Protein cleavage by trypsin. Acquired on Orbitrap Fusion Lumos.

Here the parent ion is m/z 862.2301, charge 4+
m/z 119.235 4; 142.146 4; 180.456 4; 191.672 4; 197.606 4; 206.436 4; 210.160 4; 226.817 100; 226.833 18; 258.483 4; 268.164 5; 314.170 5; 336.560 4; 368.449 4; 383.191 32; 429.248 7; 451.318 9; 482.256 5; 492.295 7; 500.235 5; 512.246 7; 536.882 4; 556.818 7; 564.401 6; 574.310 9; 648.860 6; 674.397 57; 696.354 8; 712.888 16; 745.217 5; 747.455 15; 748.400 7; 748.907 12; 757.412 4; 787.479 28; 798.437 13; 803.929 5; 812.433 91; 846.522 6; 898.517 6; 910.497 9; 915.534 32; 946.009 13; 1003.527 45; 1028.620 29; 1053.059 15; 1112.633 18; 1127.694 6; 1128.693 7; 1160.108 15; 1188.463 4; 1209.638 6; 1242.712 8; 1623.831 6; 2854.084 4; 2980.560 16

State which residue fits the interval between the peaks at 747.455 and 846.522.
The observed gap, 99.067, agrees with the residue mass of valine (V), 99.068.

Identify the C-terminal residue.
R, arginine.

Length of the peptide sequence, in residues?
The peptide has 29 residues.

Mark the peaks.
674.397: y6
787.479: y7
915.534: y8
1028.620: y9
1127.694: y10
1242.712: y11
747.455: b4
846.522: b5
492.295: b6 2+
1112.633: b7
556.818: b7 2+
648.860: b9 2+
712.888: b10 2+
748.400: b11 2+
812.433: b12 2+
910.497: b14 2+
946.009: b15 2+
1003.527: b16 2+
1053.059: b17 2+
1160.108: b19 2+
1209.638: b20 2+
898.517: y8-NH3
803.929: b12-NH3 2+
268.164: int(PVA)
314.170: int(DVV)
383.191: int(PVAD)
429.248: int(LPAF)
482.256: int(PVADV)
512.246: int(PSQAQ)
748.907: b11 2+ isotope
1128.693: y10 isotope

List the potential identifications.
- (+304.21)-IITDVHEPSQAQPVADVVDVIQLPAFLAR, 99%

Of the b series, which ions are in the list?
b4, b5, b6, b7, b9, b10, b11, b12, b14, b15, b16, b17, b19 and b20.

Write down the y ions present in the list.
y6, y7, y8, y9, y10 and y11.

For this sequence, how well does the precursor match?
The computed m/z is 862.2308; the error is therefore -0.8 ppm.